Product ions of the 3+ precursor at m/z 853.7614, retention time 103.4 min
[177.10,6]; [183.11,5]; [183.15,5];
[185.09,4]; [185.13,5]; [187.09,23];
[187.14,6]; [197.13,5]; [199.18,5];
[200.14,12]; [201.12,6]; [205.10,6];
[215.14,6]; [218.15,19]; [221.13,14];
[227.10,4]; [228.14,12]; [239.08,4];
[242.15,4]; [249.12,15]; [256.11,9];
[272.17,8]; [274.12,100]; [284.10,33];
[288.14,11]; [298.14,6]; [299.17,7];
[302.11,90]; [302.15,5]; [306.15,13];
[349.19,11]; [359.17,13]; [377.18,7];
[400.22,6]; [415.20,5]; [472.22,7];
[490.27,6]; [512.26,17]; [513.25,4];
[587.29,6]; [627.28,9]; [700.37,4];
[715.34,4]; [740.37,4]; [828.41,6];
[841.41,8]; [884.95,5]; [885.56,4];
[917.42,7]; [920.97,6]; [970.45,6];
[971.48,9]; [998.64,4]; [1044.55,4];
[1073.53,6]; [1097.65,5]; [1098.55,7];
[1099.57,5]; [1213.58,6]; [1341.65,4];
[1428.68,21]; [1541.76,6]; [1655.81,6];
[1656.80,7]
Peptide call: DWLGFTALNISQDKETLDYMAK
Confidence: fairly high, 90%
Modified residues: none
Theoretical neutral mass: 2558.2363 Da
Precursor error: +10.2 ppm
Backbone bonds with an ion: 17 of 21
Source protein: Putative bacteriochlorophyllide d C-12(1)-methyltransferase (KsCSTR_20980, Q1Q2X1)
Location: 247-268
Observed mass: 2558.262 Da
Stretches of unproven order: D1-W2, F5-A7, A21-K22
Explained peaks:
m/z 218.15: y2
m/z 349.19: y3
m/z 512.26: y4
m/z 627.28: y5
m/z 740.37: y6
m/z 841.41: y7
m/z 970.45: y8
m/z 1098.55: y9
m/z 1213.58: y10
m/z 1341.65: y11
m/z 1428.68: y12
m/z 1541.76: y13
m/z 1655.81: y14
m/z 828.41: y14^2
m/z 884.95: y15^2
m/z 302.11: b2
m/z 415.20: b3
m/z 472.22: b4
m/z 200.14: y2-18
m/z 201.12: y2-17
m/z 284.10: b2-18
m/z 274.12: a2
m/z 177.10: GF-28 internal
m/z 185.13: AL internal
m/z 187.14: TL-28 internal
m/z 197.13: TL-18 internal
m/z 205.10: GF internal
m/z 215.14: TL internal
m/z 221.13: FT-28 internal
m/z 228.14: LN internal
m/z 249.12: FT internal
m/z 288.14: GFT-18 internal
m/z 299.17: ALN internal
m/z 306.15: GFT internal
m/z 377.18: GFTA internal
m/z 400.22: TALN internal
m/z 1656.80: y14 iso1

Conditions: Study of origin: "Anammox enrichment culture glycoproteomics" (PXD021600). Organisms in this study: Candidatus Kuenenia stuttgartensis and Candidatus Brocadia sapporoensis. Experimental condition: material: enrichment culture biomass. For digestion, trypsin was used. Instrument and fragmentation method: Q Exactive, HCD.